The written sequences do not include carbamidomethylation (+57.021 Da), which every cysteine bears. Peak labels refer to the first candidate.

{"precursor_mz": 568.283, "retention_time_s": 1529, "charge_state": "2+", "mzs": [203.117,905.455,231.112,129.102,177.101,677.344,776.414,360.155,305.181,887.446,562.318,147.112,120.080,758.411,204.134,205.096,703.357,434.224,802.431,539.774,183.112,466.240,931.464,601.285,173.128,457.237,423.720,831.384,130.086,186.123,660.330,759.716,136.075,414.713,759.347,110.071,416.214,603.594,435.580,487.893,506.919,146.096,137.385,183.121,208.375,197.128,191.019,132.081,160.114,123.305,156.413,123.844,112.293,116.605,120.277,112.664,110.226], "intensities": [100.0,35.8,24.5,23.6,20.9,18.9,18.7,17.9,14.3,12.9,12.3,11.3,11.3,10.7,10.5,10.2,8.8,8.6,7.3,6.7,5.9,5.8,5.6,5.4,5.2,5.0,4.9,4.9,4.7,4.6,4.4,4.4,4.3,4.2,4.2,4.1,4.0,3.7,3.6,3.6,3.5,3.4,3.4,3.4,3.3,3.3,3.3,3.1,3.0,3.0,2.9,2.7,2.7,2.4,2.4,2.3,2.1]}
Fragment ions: no assignments
ID: unknown

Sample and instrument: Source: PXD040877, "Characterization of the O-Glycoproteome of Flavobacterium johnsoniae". Sample origin: Flavobacterium johnsoniae UW101. Sample conditions: strain: UW101; extract: SDS-PAGE gel bands, trypsin digest. The proteins were cleaved with trypsin. Source instrument: Orbitrap Fusion Lumos.